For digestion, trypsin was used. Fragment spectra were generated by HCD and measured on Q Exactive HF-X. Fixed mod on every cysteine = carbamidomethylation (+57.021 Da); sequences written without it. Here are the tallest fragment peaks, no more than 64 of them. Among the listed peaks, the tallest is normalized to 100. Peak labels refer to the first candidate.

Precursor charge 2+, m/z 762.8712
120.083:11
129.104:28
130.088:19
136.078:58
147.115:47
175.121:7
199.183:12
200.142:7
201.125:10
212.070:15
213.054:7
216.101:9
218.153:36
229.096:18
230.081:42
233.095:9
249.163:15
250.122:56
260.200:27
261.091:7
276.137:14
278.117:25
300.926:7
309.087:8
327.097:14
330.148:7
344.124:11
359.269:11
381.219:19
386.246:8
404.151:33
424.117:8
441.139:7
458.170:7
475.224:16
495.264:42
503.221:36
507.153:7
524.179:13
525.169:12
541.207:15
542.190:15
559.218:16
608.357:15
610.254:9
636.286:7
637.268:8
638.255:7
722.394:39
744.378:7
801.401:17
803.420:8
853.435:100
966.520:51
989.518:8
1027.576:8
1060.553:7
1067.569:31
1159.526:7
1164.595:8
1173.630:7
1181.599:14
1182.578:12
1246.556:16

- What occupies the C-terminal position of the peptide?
  Lysine (K)

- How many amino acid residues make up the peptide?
  13 residues long.

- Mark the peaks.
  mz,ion
147.115,y1
218.153,y2
381.219,y3
495.264,y4
722.394,y6
853.435,y7
966.520,y8
1067.569,y9
230.081,b2
344.124,b3
458.170,b4
559.218,b5
129.104,y1-H2O
130.088,y1-NH3
200.142,y2-H2O
201.125,y2-NH3
1164.595,y10-NH3
212.070,b2-H2O
213.054,b2-NH3
327.097,b3-NH3
441.139,b4-NH3
541.207,b5-H2O
542.190,b5-NH3
216.101,NT internal
229.096,NN internal
250.122,NY-CO internal
278.117,NY internal
330.148,NNT internal
136.078,imm Y

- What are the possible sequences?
  1) DNNNTIMNINYAK (prob. 99%)

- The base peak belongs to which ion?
  m/z 853.435 is identified as y7, representing the last 7 residues (MNINYAK), charge 1+.